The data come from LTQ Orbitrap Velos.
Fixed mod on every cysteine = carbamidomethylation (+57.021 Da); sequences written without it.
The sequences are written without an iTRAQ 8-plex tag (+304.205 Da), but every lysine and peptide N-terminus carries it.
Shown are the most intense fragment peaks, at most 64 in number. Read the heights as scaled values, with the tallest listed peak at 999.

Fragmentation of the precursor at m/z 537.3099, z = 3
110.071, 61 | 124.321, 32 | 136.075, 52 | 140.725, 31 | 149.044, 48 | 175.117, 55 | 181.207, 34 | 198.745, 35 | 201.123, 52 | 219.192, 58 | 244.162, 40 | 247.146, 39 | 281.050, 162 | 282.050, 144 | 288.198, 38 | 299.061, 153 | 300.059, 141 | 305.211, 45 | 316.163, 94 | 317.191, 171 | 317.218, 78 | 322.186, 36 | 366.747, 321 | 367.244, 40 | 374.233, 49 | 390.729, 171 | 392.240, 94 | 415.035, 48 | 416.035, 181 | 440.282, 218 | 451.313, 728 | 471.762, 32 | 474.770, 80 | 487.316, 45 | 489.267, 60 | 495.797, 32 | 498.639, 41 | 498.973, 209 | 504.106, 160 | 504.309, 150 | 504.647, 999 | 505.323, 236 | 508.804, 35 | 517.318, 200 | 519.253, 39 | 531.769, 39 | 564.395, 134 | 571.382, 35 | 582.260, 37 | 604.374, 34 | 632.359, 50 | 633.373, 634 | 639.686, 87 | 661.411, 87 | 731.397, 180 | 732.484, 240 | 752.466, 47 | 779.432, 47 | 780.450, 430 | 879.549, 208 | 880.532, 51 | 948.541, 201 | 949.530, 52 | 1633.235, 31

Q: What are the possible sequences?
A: SLQFVS[+79.9663]LK - firm, 99%

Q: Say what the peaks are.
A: 247.146 [internal-FV] | 305.211 [tag ion] | 317.218 [y3-H3PO4^2] | 366.747 [y4-H3PO4^2] | 367.244 [y4-H3PO4^2+i] | 392.240 [b1] | 440.282 [y5-H3PO4^2] | 451.313 [y1] | 487.316 [b2-H2O] | 489.267 [y5^2] | 504.309 [y6-H3PO4^2] | 504.647 [precursor-H3PO4^3] | 505.323 [b2] | 564.395 [y2] | 633.373 [b3] | 731.397 [y3] | 732.484 [y4-H3PO4] | 780.450 [b4] | 948.541 [b6-H3PO4] | 949.530 [b6-H3PO4+i]

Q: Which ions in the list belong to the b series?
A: b1, b2, b3 and b4.

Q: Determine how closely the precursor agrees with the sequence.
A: The theoretical m/z is 537.3107, which gives an error of -1.4 ppm.

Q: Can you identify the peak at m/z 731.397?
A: m/z 731.397, ion y3, the last 3 residues (SLK), charge 1+.

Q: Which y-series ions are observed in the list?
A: y1, y2, y3 and y5.